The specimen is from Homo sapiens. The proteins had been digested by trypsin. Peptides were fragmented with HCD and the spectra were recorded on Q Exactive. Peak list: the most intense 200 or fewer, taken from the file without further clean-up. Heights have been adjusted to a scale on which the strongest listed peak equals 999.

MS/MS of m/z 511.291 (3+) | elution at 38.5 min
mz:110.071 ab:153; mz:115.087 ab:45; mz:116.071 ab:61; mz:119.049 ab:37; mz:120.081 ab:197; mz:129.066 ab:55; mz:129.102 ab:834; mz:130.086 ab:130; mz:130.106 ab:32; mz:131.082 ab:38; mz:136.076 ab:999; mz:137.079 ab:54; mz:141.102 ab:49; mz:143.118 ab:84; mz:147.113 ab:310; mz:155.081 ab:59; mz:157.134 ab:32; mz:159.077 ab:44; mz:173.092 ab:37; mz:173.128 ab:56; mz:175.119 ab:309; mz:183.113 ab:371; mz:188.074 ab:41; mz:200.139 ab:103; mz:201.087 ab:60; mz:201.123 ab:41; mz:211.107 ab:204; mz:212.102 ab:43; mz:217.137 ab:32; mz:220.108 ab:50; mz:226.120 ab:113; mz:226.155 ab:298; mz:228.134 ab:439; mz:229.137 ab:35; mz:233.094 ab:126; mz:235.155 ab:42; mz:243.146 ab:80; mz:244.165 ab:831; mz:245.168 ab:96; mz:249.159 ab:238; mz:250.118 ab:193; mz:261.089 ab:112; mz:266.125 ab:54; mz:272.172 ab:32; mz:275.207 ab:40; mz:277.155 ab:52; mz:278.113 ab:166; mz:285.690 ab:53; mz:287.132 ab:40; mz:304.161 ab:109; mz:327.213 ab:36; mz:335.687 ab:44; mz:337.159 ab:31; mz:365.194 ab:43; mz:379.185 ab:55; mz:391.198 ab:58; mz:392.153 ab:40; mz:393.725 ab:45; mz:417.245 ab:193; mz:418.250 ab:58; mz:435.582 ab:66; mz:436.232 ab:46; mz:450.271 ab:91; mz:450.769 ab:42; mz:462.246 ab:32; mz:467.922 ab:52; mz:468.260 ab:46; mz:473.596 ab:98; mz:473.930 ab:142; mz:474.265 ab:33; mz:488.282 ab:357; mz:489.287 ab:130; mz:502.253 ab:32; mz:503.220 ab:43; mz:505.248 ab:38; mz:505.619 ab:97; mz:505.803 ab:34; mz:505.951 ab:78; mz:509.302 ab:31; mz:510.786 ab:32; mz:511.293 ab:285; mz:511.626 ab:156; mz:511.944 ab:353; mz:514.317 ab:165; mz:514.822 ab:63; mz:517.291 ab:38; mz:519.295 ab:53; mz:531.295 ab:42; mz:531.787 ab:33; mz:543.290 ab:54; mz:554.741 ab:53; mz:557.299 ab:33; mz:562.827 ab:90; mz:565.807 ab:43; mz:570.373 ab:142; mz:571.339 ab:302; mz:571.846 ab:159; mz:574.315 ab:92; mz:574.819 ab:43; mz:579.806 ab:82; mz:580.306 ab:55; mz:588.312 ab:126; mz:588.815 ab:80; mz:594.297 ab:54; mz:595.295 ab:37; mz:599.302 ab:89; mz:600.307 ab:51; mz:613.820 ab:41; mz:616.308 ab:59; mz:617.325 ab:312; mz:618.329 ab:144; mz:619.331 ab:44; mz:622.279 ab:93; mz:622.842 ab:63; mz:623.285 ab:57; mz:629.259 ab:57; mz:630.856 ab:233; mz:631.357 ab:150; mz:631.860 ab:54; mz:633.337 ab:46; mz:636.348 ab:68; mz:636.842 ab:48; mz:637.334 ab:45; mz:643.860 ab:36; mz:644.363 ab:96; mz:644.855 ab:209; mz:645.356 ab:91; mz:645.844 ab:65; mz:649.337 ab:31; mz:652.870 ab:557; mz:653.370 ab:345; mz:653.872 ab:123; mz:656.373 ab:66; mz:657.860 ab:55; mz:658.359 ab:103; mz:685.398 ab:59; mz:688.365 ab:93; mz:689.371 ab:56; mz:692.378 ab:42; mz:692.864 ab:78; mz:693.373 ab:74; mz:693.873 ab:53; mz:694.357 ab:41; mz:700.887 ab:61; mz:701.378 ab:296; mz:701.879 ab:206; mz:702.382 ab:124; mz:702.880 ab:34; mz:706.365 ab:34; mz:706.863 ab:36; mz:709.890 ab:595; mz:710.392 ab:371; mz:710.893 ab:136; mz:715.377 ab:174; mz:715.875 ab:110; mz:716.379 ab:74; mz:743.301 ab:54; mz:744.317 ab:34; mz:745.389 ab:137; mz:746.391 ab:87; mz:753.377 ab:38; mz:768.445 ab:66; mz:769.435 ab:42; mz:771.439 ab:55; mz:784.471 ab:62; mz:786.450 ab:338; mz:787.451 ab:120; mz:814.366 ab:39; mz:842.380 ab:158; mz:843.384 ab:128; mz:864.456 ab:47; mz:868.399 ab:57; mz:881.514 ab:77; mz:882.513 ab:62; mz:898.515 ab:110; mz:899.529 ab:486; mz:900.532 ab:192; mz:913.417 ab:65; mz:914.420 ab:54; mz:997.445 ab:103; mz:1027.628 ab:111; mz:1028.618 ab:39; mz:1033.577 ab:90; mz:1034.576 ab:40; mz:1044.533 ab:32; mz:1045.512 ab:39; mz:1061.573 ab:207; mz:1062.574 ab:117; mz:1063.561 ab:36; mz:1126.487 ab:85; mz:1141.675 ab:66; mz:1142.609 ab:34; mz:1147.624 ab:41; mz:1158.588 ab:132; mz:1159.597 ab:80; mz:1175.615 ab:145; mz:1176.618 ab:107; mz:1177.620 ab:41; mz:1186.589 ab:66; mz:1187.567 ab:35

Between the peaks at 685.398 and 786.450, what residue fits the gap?
Delta = 101.052; match: threonine (T) (residue mass 101.048).

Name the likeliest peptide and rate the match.
LNYNKLTDRGLPK, 0.99

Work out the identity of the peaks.
y(1) = 147.113; y(2) = 244.165; y(5) = 570.373; y(5)(2+) = 285.690; y(6) = 685.398; y(7) = 786.450; y(7)(2+) = 393.725; y(8) = 899.529; y(8)(2+) = 450.271; y(9) = 1027.628; y(9)(2+) = 514.317; y(10) = 1141.675; y(10)(2+) = 571.339; y(11)(2+) = 652.870; y(11)(3+) = 435.582; y(12)(2+) = 709.890; y(12)(3+) = 473.596; b(2) = 228.134; b(3) = 391.198; b(5) = 633.337; b(10) = 1175.615; b(10)(2+) = 588.312; b(11)(2+) = 644.855; y(1)-H2O = 129.102; y(1)-NH3 = 130.086; y(2)-H2O = 226.155; y(7)-H2O = 768.445; y(8)-H2O = 881.514; y(9)-NH3(2+) = 505.803; y(10)-NH3(2+) = 562.827; y(11)-H2O(2+) = 643.860; y(11)-NH3(2+) = 644.363; y(12)-H2O(2+) = 700.887; y(12)-NH3(2+) = 701.378; b(2)-NH3 = 211.107; b(5)-NH3 = 616.308; b(10)-NH3 = 1158.588; b(10)-NH3(2+) = 579.806; b(11)-NH3(2+) = 636.348; a(2) = 200.139; a(10) = 1147.624; parent-NH3(3+) = 505.619; parent(3+) = 511.293; internal-NK = 243.146; internal-NY-CO = 250.118; internal-NY = 278.113; internal-RGL = 327.213; internal-YNKL = 519.295; Y immonium = 136.076; y(1)-H2O M+1 = 130.106; Y immonium M+1 = 137.079; b(2) M+1 = 229.137; y(2) M+1 = 245.168; y(8)(2+) M+1 = 450.769; y(12)(3+) M+1 = 473.930; y(12)(3+) M+2 = 474.265; parent-NH3(3+) M+1 = 505.951; parent(3+) M+1 = 511.626; y(9)(2+) M+1 = 514.822; y(10)(2+) M+1 = 571.846; b(10)-NH3(2+) M+1 = 580.306; b(10)(2+) M+1 = 588.815; b(11)(2+) M+1 = 645.356; y(11)(2+) M+1 = 653.370; y(11)(2+) M+2 = 653.872; y(12)-NH3(2+) M+1 = 701.879; y(12)-NH3(2+) M+2 = 702.382; y(12)-NH3(2+) M+3 = 702.880; y(12)(2+) M+1 = 710.392; y(12)(2+) M+2 = 710.893; y(7) M+1 = 787.451; y(8)-H2O M+1 = 882.513; y(8) M+1 = 900.532; b(10)-NH3 M+1 = 1159.597; b(10) M+1 = 1176.618; b(10) M+2 = 1177.620